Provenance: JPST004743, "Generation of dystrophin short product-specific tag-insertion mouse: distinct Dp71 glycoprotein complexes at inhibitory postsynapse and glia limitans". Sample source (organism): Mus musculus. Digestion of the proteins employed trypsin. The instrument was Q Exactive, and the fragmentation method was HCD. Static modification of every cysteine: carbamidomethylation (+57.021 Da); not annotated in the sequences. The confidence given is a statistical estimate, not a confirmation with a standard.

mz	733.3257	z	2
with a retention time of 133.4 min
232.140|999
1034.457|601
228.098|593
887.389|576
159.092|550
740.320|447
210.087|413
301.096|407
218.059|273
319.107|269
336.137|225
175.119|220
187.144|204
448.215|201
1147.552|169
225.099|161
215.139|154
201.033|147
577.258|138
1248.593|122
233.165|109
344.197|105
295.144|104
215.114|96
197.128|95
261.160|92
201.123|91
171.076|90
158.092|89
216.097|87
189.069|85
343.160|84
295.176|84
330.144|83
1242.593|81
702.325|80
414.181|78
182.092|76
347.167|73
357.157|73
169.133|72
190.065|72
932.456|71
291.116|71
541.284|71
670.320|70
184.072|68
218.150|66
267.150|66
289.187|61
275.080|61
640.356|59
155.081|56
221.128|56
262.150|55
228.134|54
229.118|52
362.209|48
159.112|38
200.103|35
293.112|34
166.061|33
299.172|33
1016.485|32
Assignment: GCTLFFYETDGR (near certain, 99%)
Mods: only the fixed ones
Elemental formula: C65H92N16O21S
Calculated mass: 1464.6344 Da
Error: +1.7 ppm
Share of listed intensity explained: 60%
Bond coverage: 10 of 11
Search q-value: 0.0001
Interpreted peaks:
175.119 y1
232.140 y2
347.167 y3
448.215 y4
577.258 y5
740.320 y6
887.389 y7
1034.457 y8
1147.552 y9
1248.593 y10
218.059 b2
319.107 b3
158.092 y1-NH3
215.114 y2-NH3
330.144 y3-NH3
301.096 b3-H2O
414.181 b4-H2O
190.065 a2
291.116 a3
187.144 internal TL-CO
197.128 internal TL-H2O
215.139 internal TL
233.165 internal LF-CO
261.160 internal LF
267.150 internal FF-CO
293.112 internal YE
295.144 internal FF
344.197 internal TLF-H2O
362.209 internal TLF